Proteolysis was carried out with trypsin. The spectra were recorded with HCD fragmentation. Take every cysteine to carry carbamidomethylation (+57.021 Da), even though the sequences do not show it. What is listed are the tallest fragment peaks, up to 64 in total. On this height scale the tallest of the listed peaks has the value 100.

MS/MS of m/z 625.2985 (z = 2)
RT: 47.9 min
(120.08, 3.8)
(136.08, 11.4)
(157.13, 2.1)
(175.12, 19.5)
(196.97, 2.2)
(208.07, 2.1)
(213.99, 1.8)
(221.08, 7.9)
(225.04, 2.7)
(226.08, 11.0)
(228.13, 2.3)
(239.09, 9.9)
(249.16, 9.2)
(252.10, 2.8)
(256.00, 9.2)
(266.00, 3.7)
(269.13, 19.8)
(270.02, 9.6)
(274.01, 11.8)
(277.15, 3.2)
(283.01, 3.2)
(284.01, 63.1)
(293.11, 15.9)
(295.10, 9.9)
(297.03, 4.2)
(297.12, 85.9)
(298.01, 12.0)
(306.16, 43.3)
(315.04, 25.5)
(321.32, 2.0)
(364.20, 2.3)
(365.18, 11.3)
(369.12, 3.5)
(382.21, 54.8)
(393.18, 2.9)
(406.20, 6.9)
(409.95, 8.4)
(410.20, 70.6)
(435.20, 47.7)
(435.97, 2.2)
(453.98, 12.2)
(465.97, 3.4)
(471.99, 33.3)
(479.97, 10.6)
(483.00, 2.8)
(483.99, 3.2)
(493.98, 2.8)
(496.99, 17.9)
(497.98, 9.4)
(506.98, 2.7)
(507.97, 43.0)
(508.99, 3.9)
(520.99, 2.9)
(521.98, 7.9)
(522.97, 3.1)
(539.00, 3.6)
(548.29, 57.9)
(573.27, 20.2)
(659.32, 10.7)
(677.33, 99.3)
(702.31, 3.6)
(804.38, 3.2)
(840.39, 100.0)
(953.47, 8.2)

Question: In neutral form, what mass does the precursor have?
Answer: 1248.582 Da. Working: subtract the proton mass 1.00728 from the m/z, then multiply by 2.

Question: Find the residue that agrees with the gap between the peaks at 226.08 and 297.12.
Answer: The distance between the peaks is 71.04, which fits the residue mass of alanine (A), 71.04.

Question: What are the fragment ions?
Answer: y1 (175.12); y2 (306.16); y3 (435.20); y4 (548.29); y5 (677.33); y6 (840.39); y7 (953.47); b2 (226.08); b3 (297.12); b4 (410.20); b5 (573.27); b6 (702.31); y5-18 (659.32); b2-18 (208.07); a3 (269.13); a4 (382.21); internal LY-28 (249.16); internal LY (277.15); internal YE (293.11); internal LYE (406.20); immonium Y (136.08)

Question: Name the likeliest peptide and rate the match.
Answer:
1) (-17.03)-QNALYEIEMR, firm